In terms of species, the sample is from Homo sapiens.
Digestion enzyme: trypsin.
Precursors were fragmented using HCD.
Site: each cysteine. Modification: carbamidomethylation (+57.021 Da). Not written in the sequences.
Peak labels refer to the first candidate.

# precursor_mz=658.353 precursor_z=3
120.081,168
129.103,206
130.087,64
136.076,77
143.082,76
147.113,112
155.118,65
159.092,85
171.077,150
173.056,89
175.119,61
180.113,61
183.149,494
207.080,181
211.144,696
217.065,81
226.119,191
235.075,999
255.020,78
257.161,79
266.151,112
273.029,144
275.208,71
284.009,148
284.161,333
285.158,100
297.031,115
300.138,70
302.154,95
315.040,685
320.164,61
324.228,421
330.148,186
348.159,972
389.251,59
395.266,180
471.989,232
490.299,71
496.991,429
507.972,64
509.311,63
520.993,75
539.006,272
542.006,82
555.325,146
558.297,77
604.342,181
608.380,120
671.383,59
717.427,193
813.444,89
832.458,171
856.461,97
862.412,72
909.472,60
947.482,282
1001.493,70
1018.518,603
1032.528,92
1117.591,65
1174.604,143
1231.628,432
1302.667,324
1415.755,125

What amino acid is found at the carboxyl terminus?
Lysine (K).

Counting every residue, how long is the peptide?
The peptide is 19 residues long.

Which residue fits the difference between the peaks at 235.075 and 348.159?
The two peaks differ by 113.084; this matches leucine or isoleucine (L/I), residue mass 113.084.

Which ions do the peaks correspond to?
147.113 -> y1, 275.208 -> y2, 389.251 -> y3, 490.299 -> y4, 604.342 -> y5, 717.427 -> y6, 832.458 -> y7, 947.482 -> y8, 1018.518 -> y9, 1117.591 -> y10, 1174.604 -> y11, 1231.628 -> y12, 1302.667 -> y13, 1415.755 -> y14, 813.444 -> y16^2, 235.075 -> b2, 348.159 -> b3, 558.297 -> b5, 671.383 -> b6, 856.461 -> b9, 129.103 -> y1-H2O, 130.087 -> y1-NH3, 1001.493 -> y9-NH3, 171.077 -> b2-CH4SO, 217.065 -> b2-H2O, 284.161 -> b3-CH4SO, 330.148 -> b3-H2O, 207.080 -> a2, 320.164 -> a3, 183.149 -> int. LP-CO, 211.144 -> int. LP, 285.158 -> int. AGGV, 324.228 -> int. LPL, 395.266 -> int. PLLA, 509.311 -> int. PLLAGG

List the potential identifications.
1. M[Oxidation]SLPLLAGGVADDINTNKK [confident, 99%]

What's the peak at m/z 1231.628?
The signal at m/z 1231.628 is annotated y12: the last 12 residues (GGVADDINTNKK), charge 1+.

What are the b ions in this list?
b2, b3, b5, b6 and b9.

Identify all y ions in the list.
y1, y2, y3, y4, y5, y6, y7, y8, y9, y10, y11, y12, y13, y14 and y16.